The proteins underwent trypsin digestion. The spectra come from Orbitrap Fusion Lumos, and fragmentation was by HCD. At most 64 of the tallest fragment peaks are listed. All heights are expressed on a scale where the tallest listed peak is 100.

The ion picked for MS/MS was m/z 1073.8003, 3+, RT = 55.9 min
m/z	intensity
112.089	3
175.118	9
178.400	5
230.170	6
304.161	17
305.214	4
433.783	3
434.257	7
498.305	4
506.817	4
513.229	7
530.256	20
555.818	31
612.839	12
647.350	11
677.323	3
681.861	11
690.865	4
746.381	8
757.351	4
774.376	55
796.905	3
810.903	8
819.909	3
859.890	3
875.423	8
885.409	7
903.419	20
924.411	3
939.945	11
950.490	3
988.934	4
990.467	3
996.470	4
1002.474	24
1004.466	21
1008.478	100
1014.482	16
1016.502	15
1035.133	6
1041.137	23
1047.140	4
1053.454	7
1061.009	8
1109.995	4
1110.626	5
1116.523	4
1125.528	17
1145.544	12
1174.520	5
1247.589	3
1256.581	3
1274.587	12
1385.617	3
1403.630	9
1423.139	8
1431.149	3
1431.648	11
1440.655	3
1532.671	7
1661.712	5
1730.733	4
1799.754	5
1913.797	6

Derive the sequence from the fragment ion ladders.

The precursor appears at m/z 1073.8003 with charge 3+; its neutral mass is 3218.379 Da.

y series from the C-terminal end, starting value H2O + H+ (19.018):
y1 175.118: +156.100 = R
y2 304.161: +129.043 = E
y4 530.256: +226.095 = possibly E + P (order not shown)
y5 677.323: +147.067 = F
y6 774.376: +97.053 = P
y7 903.419: +129.043 = E
y8 1016.502: +113.083 = L/I
y9 1145.544: +129.042 = E
y10 1274.587: +129.043 = E
y11 1403.630: +129.043 = E
y12 1532.671: +129.041 = E
y13 1661.712: +129.041 = E
Subtract the last y ion from the whole peptide (MH+): 1557.67 = a gap (residues unknown)

The b-ion series, read from the N-terminus, with a start of 1.007 (one proton):
b1 434.257: +433.250 = E with the terminal +304.21
b ion 1110.626: +676.369 = a gap (residues unknown)

b 1110.626 plus y 1661.712 differs from the neutral mass plus two protons by 448.06 = a gap (residues unknown)

From these steps alone: [TMTpro]-E[676.369][448.06]EEEEELEPF[226.095]ER. Mass does not tell L from I, so L stands for either.

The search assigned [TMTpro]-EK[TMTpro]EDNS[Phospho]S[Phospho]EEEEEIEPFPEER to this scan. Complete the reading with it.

K[TMTpro]ED weighs 676.372, for the gap of 676.369.
NS[Phospho]S[Phospho] weighs 448.040, for the gap of 448.06.
PE weighs 226.095, for the gap of 226.095.
Calculated mass 3218.371 Da; observed 3218.379 Da.

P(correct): 99%
Identified fragments: 175.12 -> y1 | 304.16 -> y2 | 305.21 -> tag ion | 433.78 -> b2 2+ | 434.26 -> b1 | 498.31 -> b3 2+ | 513.23 -> y4-NH3 | 530.26 -> y4 | 555.82 -> b4 2+ | 612.84 -> b5 2+ | 647.35 -> b6-H3PO4 2+ | 677.32 -> y5 | 757.35 -> y6-NH3 | 774.38 -> y6 | 859.89 -> b9-H3PO4 2+ | 885.41 -> y7-H2O | 903.42 -> y7 | 924.41 -> b10-H3PO4 2+ | 988.93 -> b11-H3PO4 2+ | 1016.50 -> y8 | 1041.14 -> parent-H3PO4 3+ | 1053.45 -> b12-H3PO4 2+ | 1110.00 -> b13-H3PO4 2+ | 1110.63 -> b4 | 1145.54 -> y9 | 1174.52 -> b14-H3PO4 2+ | 1256.58 -> y10-H2O | 1274.59 -> y10 | 1385.62 -> y11-H2O | 1403.63 -> y11 | 1532.67 -> y12 | 1661.71 -> y13 | 1730.73 -> y14-H3PO4